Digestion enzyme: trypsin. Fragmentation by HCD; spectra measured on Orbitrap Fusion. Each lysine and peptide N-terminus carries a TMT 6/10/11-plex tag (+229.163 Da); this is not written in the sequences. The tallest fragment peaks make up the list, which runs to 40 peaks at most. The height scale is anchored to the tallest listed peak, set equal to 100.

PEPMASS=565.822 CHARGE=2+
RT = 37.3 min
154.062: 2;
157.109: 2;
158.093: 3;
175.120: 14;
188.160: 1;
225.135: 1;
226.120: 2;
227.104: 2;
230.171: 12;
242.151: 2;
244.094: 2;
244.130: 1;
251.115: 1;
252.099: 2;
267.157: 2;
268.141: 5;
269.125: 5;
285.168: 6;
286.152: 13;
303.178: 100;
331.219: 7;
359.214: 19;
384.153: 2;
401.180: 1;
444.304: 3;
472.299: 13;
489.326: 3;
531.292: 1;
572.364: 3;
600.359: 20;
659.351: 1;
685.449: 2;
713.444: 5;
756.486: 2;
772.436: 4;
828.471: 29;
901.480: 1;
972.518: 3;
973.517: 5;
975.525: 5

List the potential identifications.
ELQLDQR [0.99]

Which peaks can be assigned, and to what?
175.12: y1 +R | 303.18: y2 +Q | 531.29: y4 +LD | 659.35: y5 +Q | 772.44: y6 +L | 359.21: b1 +E | 472.30: b2 +L | 600.36: b3 +Q | 713.44: b4 +L | 828.47: b5 +D | 157.11: y1-H2O | 158.09: y1-NH3 | 285.17: y2-H2O | 286.15: y2-NH3 | 401.18: y3-NH3 | 331.22: a1 | 444.30: a2 | 572.36: a3 | 685.45: a4 | 242.15: internal-LQ | 244.09: internal-DQ | 230.17: tag ion